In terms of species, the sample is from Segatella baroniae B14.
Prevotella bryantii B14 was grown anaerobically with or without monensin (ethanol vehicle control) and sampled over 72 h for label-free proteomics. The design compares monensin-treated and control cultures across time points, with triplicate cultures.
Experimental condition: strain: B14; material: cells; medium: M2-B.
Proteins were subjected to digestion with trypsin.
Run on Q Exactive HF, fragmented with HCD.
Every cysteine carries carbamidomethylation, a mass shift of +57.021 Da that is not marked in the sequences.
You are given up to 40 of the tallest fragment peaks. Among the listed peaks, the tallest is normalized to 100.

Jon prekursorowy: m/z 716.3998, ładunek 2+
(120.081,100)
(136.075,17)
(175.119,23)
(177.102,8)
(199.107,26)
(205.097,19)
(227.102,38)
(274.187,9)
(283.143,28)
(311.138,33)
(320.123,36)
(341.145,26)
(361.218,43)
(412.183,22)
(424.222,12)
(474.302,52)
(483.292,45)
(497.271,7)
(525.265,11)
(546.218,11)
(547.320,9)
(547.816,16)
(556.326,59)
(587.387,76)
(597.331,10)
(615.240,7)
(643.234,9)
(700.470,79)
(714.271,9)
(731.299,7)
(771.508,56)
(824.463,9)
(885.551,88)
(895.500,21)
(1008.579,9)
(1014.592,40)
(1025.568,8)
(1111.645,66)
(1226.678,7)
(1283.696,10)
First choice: FYLIANLNPPAAK (secure)
Mods: none
Formula: C69H106N16O17
Monoisotopic mass: 1430.7922 Da
Error: -5.0 ppm
Source protein: Uncharacterized protein (PBR_1494, D8DTR0)
Residues: 522-534
Precursor neutral mass: 1430.785 Da
Residues whose order the peaks leave open: F1-Y2, N6-L7, P9-K13
Assigned peaks: 120.081: imm F, 136.075: imm Y, 283.143: a2, 311.138: b2, 424.222: b3, 483.292: y5, 597.331: y6, 824.463: y8, 895.500: y9, 1008.579: y10
Apparently also in the isolation window: FGDPENALLLSVR (2+, m/z 715.88): 175.119: y1, 205.097: b2, 274.187: y2, 320.123: b3, 361.218: y3, 474.302: y4, 546.218: b5, 587.387: y5, 700.470: y6, 731.299: b7, 771.508: y7, 885.551: y8, 1014.592: y9, 1111.645: y10, 1226.678: y11, 1283.696: y12